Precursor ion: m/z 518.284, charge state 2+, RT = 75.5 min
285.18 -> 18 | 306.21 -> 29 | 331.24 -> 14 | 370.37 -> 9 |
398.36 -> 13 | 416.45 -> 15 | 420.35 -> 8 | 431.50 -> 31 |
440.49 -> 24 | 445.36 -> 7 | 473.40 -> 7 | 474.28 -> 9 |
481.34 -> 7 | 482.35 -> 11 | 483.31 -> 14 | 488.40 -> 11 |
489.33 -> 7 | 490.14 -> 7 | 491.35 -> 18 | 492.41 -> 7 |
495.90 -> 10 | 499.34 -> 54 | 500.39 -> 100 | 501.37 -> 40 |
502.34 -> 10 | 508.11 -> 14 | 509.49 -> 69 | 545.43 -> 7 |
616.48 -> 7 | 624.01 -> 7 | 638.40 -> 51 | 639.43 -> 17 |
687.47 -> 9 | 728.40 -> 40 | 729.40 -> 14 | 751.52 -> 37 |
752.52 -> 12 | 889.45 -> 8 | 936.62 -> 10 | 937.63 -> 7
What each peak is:
751.52,y6
440.49,y7(2+)
285.18,b2
889.45,b7
445.36,b7(2+)
370.37,y3-H2O
483.31,b4-H2O
473.40,a4
509.49,p-H2O(2+)
752.52,y6+i
Proposed peptides: {"RKSEM(ox)LQK": "high, 98%"}
Modifications: oxidation on M5; Chemical formula: C42H78N14O14S; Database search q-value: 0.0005; Taxon: Homo sapiens; Measured neutral mass: 1034.553 Da; Residues the ladder does not order: S3-Q7

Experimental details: In terms of species, the sample is from Homo sapiens. The sample: material: carotid atherosclerotic plaque tissue; clinical group: carotid atherosclerosis; method: SDS-PAGE in-gel tryptic digest, label-free LC-MS/MS; fraction: gel band 11. Digestion was done with trypsin. Fragmentation used: CID. Fragment masses are of low resolution, good to about 0.5 m/z.